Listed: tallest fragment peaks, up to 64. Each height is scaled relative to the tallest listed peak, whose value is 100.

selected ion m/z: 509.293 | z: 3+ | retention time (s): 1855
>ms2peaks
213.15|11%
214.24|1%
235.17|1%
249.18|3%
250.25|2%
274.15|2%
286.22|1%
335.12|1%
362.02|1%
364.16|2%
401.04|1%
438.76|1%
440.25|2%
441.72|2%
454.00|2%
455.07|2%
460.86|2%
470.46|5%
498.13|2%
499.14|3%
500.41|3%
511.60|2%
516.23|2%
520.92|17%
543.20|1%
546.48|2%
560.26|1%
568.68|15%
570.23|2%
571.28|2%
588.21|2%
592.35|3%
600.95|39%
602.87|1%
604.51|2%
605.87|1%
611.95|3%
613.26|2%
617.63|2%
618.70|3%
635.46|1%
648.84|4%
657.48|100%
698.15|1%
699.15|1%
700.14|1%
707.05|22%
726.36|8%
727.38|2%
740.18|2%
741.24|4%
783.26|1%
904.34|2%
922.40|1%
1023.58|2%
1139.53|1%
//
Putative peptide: IVLC(cam)TGRPIGGVQR
Reliability: 0.99
Calculated monoisotopic mass: 1524.8559 Da
Cleavages seen: 7 of 13
From protein: Putative phosphatase YxeH (yxeH, P54947)
Protein positions: 38-51
Marked peaks: 213.15 (b2), 364.16 (y7++), 470.46 (y9++), 499.14 (y5-NH3), 516.23 (y5), 520.92 (y10++), 600.95 (y11++), 657.48 (y12++), 707.05 (y13++), 726.36 (y7), 727.38 (y7 isotope)

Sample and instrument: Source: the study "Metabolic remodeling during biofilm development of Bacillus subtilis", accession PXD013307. The biological material was derived from Bacillus subtilis subsp. subtilis NCIB 3610 = ATCC 6051 = DSM 10. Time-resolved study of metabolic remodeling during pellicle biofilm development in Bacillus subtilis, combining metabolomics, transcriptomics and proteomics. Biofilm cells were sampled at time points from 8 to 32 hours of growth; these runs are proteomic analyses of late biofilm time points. Sample details: strain: NCIB 3610; material: pellicle biofilm cells; time: 28 h. Protease for the digest: trypsin. Fragmented by HCD. Expect fragment mass errors of up to 0.5 m/z.